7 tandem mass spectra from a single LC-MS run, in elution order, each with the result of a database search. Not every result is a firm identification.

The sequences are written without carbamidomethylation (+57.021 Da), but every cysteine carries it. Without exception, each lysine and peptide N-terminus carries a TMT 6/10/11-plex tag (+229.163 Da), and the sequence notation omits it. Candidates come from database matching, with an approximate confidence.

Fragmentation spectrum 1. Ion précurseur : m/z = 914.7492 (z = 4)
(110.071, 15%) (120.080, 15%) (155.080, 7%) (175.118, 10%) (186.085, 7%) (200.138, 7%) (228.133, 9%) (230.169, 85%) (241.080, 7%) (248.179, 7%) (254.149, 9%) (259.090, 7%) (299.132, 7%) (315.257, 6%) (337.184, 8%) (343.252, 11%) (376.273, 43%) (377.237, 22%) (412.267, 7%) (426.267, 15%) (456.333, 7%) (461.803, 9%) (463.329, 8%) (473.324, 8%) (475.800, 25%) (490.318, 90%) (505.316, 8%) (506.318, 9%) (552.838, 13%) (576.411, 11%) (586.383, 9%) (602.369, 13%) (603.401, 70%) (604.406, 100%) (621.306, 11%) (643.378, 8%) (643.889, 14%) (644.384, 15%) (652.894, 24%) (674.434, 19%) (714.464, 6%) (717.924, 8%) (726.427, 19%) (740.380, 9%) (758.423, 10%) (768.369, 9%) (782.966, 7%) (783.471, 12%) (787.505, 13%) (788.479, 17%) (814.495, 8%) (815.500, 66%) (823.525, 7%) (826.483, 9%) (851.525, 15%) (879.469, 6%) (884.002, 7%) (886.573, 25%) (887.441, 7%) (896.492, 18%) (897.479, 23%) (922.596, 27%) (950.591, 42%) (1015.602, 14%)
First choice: RTVPPAVPGVTFLSGGQSEEEASINLNAINK with an M+2 precursor, 99%
Annotated peaks:
ion	m/z
y3 isotope	604.406
y2	490.318
intact tag	230.169
y3	603.401
y1	376.273
b7	950.591
a7	922.596
b7 2+	475.800
b11 2+	652.894
y4	674.434
b12 2+	726.427
y5	788.479
immonium F	120.080
b11-NH3 2+	644.384
b6 2+	426.267
b6	851.525
y7	1015.602
b10 2+	602.369
b9 2+	552.838
b13 2+ isotope	783.471
internal IN	228.133
b3	586.383
b14 2+	826.483
internal VPG	254.149
internal PG	155.080
internal IN-CO	200.138
b13 2+	782.966
internal EE	259.090
internal GQ	186.085
a6	823.525
internal EE-H2O	241.080

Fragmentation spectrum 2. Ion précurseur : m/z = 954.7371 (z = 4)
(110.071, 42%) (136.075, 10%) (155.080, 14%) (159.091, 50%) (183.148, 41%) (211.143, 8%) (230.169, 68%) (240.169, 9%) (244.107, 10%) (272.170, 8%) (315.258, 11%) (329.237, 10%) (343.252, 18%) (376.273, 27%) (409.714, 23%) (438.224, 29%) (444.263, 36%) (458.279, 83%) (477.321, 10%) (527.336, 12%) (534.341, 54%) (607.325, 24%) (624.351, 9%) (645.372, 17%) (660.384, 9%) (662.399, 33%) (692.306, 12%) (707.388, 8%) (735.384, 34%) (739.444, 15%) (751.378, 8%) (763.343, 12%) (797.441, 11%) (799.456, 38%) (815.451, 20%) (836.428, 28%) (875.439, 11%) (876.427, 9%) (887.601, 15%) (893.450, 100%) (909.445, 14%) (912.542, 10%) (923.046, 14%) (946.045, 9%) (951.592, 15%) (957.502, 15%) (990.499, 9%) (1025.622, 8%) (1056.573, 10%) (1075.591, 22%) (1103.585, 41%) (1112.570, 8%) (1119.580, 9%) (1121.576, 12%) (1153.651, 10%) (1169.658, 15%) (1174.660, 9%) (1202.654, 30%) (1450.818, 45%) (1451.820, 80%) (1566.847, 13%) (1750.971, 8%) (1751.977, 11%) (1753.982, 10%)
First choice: no peptide assigned

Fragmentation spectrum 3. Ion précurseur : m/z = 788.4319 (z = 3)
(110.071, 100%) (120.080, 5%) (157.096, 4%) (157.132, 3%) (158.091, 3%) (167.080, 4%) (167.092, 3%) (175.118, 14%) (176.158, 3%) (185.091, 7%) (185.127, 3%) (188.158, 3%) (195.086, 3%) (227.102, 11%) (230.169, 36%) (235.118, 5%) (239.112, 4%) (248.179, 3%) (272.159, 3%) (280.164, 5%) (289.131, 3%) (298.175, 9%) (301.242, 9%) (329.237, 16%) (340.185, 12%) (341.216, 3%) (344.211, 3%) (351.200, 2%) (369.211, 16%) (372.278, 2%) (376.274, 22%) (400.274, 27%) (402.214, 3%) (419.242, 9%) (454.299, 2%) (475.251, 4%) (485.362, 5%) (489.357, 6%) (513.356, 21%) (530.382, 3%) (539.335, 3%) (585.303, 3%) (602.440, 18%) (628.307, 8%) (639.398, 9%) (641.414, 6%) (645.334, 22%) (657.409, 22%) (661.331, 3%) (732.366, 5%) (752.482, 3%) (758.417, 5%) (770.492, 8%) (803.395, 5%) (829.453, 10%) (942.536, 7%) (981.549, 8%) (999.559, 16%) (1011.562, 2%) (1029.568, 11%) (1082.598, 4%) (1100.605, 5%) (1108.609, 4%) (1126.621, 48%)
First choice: no reliable match

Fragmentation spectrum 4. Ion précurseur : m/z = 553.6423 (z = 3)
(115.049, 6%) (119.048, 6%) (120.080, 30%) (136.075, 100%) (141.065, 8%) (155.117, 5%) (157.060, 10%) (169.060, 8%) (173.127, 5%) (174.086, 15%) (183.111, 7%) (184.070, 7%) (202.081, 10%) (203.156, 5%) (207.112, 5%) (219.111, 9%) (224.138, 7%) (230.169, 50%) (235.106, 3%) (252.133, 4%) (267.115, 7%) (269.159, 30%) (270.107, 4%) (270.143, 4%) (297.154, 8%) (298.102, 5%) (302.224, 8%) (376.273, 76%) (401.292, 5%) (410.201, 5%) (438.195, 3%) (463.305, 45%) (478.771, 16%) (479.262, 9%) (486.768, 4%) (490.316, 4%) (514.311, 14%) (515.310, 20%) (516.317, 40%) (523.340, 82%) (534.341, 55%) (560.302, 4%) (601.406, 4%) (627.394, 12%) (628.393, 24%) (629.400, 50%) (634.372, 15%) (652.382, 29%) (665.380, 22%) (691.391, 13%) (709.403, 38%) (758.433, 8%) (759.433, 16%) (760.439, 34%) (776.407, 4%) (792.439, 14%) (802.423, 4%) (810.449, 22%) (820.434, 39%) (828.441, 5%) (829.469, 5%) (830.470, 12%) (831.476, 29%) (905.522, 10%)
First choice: LGNLMAYMASK with an M+2 precursor, 99%
Annotated peaks:
ion	m/z
immonium Y	136.075
y1	376.273
y3	534.341
b4 2nd isotope	629.400
intact tag	230.169
y2	463.305
b3 2nd isotope	516.317
b5 2nd isotope	760.439
b6 2nd isotope	831.476
b4 isotope	628.393
y4	665.380
b3 isotope	515.310
b5 isotope	759.433
b3	514.311
b4	627.394
b6 isotope	830.470
b5	758.433
b6	829.469
y5	828.441

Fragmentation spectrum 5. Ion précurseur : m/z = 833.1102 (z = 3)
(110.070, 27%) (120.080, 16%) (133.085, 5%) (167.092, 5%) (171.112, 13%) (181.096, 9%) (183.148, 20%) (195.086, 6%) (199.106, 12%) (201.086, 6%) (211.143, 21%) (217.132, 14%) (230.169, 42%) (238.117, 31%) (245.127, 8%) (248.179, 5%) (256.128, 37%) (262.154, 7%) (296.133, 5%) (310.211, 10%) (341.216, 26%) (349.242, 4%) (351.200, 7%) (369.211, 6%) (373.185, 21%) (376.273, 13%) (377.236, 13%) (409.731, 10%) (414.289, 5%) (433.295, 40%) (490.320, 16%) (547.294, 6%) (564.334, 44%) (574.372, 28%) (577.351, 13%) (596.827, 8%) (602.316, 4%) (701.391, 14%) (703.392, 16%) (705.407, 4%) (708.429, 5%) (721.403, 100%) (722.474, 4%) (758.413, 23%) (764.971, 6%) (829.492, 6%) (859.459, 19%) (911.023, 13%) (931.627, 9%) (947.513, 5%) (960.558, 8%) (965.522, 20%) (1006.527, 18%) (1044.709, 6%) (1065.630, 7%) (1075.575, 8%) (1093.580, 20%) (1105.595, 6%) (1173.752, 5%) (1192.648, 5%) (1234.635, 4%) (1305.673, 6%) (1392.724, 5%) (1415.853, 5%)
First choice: none found

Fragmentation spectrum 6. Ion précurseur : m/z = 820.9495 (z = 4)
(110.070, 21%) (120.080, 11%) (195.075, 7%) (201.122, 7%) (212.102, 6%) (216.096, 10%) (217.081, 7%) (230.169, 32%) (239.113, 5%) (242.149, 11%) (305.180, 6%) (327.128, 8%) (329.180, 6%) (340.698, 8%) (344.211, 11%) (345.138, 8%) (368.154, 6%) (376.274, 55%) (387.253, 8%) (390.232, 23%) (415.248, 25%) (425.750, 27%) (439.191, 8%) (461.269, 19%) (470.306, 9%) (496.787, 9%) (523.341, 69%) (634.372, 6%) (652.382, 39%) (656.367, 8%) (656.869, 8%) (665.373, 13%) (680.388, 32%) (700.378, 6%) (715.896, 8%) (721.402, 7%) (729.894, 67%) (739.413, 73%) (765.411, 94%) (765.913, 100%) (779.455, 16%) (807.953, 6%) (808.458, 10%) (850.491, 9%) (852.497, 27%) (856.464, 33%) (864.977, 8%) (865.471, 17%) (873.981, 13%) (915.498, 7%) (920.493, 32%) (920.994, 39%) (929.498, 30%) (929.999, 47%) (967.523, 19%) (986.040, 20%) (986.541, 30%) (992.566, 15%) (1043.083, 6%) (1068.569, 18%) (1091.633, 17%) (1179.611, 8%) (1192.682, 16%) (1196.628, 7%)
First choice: NAPPAVAAAVTHEAISQLLQTDLSEFK with an M+1 precursor, 99%
Annotated peaks:
ion	m/z
b14 2+ isotope	765.913
b14 2+	765.411
y4	739.413
y2	523.341
b13 2+	729.894
y1	376.274
b17 2+ isotope	929.999
b17-H2O 2+ isotope	920.994
y3	652.382
b16-H2O 2+	856.464
intact tag	230.169
b5	680.388
b17-H2O 2+	920.493
b17 2+	929.498
b18 2+ isotope	986.541
y5	852.497
b2	415.248
immonium H	110.070
b18 2+	986.040
y6	967.523
y7	1068.569
b10	1091.633
b16 2+	865.471
b11	1192.682
b6	779.455
b9	992.566
b12 2+	665.373
immonium F	120.080
b1	344.211
internal QL	242.149
internal SQ	216.096
b7	850.491
b12-H2O 2+ isotope	656.869
internal QTD-H2O	327.128
a2	387.253
b12-H2O 2+	656.367
internal THEA	439.191
internal QTD	345.138
y8-NH3	1179.611
y4-H2O	721.402
y8	1196.628
internal TD	217.081
internal VT	201.122
internal THE	368.154
y3-H2O	634.372
internal ISQ	329.180
internal TH	239.113

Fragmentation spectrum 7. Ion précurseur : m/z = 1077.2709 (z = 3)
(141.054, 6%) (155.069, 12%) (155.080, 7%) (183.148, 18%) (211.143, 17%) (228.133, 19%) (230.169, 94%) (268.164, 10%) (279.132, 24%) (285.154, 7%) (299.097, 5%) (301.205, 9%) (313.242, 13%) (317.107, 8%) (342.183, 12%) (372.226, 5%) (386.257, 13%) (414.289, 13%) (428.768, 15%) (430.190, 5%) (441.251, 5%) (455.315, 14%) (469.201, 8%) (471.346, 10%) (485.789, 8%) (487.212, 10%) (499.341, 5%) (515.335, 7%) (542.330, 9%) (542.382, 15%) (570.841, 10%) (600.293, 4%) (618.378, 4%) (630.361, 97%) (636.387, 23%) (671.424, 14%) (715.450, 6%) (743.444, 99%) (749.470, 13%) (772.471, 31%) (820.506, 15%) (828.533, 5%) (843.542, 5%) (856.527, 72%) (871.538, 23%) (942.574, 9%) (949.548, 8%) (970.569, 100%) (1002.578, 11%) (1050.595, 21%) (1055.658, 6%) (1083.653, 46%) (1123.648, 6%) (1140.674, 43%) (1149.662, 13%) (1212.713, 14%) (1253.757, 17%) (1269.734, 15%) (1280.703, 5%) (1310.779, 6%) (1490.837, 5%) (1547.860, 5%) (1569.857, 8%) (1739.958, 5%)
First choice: AITDIINIGIGGSDLGPLMVTEALKPY, 99%
Annotated peaks:
ion	m/z
b7	970.569
b5	743.444
b4	630.361
intact tag	230.169
b6	856.527
b8	1083.653
b9	1140.674
y2	279.132
y3	636.387
y7	1050.595
internal IN	228.133
internal PL-CO	183.148
b10	1253.757
internal PL	211.143
y5	820.506
internal ALK	542.382
internal KP	455.315
internal EALK	671.424
b2	414.289
y4	749.470
y8	1149.662
internal PLM	342.183
internal LK	471.346
internal LGP	268.164
b1	301.205
a7	942.574
y6	949.548
internal GGSD	317.107
b14	1569.857
internal NIG	285.154
b3	515.335
internal GP	155.080
a8	1055.658
b11	1310.779
a5	715.450
b9-NH3	1123.648
y9	1280.703
y11	1490.837
y12	1547.860
b16	1739.958
a6	828.533
internal PLMV	441.251
y3-H2O	618.378

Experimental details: Digestion protease: trypsin. For these spectra the fragmentation method was HCD.